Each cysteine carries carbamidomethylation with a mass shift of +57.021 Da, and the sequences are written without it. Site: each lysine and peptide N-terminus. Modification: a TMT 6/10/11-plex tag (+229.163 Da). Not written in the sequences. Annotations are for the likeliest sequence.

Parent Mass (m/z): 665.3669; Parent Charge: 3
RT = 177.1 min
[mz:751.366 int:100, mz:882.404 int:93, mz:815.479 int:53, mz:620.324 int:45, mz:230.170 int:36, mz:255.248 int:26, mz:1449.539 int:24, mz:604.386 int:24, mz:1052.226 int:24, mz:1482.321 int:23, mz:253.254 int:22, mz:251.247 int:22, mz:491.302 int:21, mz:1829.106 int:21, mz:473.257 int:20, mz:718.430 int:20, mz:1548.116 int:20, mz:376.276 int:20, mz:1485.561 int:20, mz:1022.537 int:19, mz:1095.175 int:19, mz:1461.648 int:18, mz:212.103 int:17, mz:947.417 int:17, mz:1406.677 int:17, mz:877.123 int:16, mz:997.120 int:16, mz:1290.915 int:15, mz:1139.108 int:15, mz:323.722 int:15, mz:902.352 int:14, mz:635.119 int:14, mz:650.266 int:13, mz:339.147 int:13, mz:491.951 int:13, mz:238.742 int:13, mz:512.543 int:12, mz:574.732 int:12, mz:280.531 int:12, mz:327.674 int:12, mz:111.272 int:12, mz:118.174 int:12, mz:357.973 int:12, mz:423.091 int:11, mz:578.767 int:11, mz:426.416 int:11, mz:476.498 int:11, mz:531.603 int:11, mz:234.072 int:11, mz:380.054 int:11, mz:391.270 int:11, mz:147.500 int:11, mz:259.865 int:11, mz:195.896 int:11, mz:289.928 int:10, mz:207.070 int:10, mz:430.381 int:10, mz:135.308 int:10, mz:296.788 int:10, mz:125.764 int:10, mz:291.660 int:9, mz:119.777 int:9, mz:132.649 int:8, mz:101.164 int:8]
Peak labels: y1 +K (376.276), y2 +D (491.302), y3 +L (604.386), y4 +N (718.430), y5 +P (815.479), b2 +NE (473.257), b3 +F (620.324), b4 +M (751.366), b5 +M (882.404), cleaved tag (230.170)
Candidates:
* NEFMMIALPNLDK (confidence 99%)
Modified residues: only the fixed ones
Chemical formula: C84[13C]8H150N18[15N]2O24S2
Mass error: +0.3 ppm
Explained intensity: 36%
Bonds covered: 9 of 12
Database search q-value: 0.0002
Measured neutral mass: 1993.079 Da

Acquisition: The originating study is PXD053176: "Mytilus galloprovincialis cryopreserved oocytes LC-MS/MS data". Organism of origin: Mytilus galloprovincialis. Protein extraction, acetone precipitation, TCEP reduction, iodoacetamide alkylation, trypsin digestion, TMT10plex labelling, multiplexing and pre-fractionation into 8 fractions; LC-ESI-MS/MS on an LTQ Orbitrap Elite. Conditions of this sample: material: oocytes; multiplexed conditions: seawater control, DMSO 1.5 M, ethylene glycol 1.5 M, each cryoprotectant with flash freezing or monitored slow freezing; fraction: 6. Digest: trypsin. MS used: LTQ Orbitrap Elite.